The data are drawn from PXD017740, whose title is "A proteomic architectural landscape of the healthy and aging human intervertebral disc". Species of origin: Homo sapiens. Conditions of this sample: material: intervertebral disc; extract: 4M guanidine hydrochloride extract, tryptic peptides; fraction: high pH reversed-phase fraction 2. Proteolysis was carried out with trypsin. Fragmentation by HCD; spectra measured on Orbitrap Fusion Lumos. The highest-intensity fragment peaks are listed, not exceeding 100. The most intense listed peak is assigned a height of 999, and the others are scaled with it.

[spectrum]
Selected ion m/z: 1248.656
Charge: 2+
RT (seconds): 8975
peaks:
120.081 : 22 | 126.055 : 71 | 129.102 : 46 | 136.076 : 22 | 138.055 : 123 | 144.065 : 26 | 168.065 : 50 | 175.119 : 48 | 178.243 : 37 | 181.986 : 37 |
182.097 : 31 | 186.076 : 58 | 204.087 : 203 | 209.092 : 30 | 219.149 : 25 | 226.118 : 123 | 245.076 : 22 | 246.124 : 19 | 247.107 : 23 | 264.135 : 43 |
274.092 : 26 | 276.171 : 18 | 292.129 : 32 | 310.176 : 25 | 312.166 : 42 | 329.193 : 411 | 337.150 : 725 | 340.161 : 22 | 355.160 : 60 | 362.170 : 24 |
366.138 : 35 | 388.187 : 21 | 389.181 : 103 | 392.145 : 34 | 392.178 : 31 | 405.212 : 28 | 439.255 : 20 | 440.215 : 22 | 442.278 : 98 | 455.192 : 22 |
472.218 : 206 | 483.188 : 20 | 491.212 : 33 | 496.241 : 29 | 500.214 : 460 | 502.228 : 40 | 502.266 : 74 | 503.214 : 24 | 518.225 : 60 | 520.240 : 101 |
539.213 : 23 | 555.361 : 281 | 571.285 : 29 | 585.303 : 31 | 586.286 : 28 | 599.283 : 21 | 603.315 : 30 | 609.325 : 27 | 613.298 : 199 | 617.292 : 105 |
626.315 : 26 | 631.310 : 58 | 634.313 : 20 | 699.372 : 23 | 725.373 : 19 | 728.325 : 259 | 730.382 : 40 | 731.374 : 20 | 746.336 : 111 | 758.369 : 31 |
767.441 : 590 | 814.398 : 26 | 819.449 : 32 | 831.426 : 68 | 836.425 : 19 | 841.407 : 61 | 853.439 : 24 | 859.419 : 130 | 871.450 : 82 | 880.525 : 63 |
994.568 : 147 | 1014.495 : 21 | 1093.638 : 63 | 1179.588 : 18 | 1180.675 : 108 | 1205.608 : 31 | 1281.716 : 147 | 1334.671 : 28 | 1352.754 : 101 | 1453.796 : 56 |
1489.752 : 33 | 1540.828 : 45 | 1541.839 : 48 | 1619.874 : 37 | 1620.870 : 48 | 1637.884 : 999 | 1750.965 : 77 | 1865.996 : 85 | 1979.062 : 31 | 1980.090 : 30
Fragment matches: 175.119 y1 +R; 329.193 y3 +PG; 442.278 y4 +L; 555.361 y5 +L; 767.441 y7 +PD; 880.525 y8 +I; 994.568 y9 +N; 1093.638 y10 +V; 1180.675 y11 +S; 1281.716 y12 +T; 1352.754 y13 +A; 1453.796 y14 +T; 1540.828 y15 +S; 1637.884 y16 +P; 819.449 y16²⁺; 1750.965 y17 +L; 1865.996 y18 +D; 355.160 b3 +EPQ; 518.225 b4 +Y; 631.310 b5 +L; 746.336 b6 +D; 859.419 b7 +L; 312.166 y3-NH3; 1619.874 y16-H2O; 1620.870 y16-NH3; 209.092 b2-H2O; 337.150 b3-H2O; 500.214 b4-H2O; 613.298 b5-H2O; 728.325 b6-H2O; 841.407 b7-H2O; 603.315 a5; 831.426 a7; 226.118 PQ internal; 264.135 QY-CO internal; 292.129 QY internal; 389.181 PQY internal; 392.178 YLD internal; 405.212 QYL internal; 439.255 LDLP internal; 440.215 NIPD internal; 502.266 PQYL internal; 520.240 QYLD internal; 617.292 PQYLD internal; 136.076 imm(Y); 1541.839 y15+i
Leading candidate: EPQYLDLPSTATSVNIPDLLPGR
Conf.: 99%
Modified residues: none; Elemental formula: C111H178N28O37; Explained intensity: 76%; Bonds covered: 18 of 22; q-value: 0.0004; Source protein: Fibronectin (FN1, P02751); Species: Homo sapiens; Peptide ends: one end was not made by the enzyme; Order taken from the database: E1-Q3, P17-D18, P21-G22